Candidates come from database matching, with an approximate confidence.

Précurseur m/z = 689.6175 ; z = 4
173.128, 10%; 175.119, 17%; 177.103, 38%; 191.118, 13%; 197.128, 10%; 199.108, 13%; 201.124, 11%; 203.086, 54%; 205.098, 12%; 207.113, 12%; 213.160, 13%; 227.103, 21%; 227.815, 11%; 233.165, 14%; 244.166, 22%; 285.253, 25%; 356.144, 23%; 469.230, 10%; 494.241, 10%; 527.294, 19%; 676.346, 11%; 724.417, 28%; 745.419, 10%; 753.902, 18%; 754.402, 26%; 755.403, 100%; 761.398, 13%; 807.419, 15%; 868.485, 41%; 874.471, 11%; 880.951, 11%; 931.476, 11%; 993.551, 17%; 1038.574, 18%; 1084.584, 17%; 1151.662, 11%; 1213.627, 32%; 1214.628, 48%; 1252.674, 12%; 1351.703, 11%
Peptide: RLGAELDLFSFPEELGSGLPVFHPK
Reliability: fairly confident, 90%
Molecular formula: C129H195N31O36 | Precursor mass error: +1.0 ppm | Intensity explained: 44% | Backbone bonds with an ion: 10 of 24 | Precursor neutral mass: 2754.441 Da | Residues whose order the peaks leave open: R1-E5, L6-D7, F9-F11, P12-E14, G16-S17, G18-L19, P20-F22, P24-K25
Fragment assignments:
191.118	y(3)(2+)
244.166	y(2)
356.144	internal PEE
469.230	internal PEEL
527.294	b(5)
724.417	y(6)
753.902	y(14)(2+)
754.402	y(14)(2+) M+1
755.403	b(7)
868.485	b(8)
931.476	b(17)(2+)
1038.574	y(10)
1084.584	b(10)-H2O
1151.662	y(11)

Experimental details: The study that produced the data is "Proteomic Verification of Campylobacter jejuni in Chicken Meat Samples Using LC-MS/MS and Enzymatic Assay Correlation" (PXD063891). Conditions of this sample: material: bacterial colonies isolated from retail chicken meat; medium: selective agar, microaerobic, 37 °C; extract: whole-cell lysate, in-gel trypsin digest. enzyme=trypsin. Tandem mass spectra were obtained on Orbitrap Exploris 240.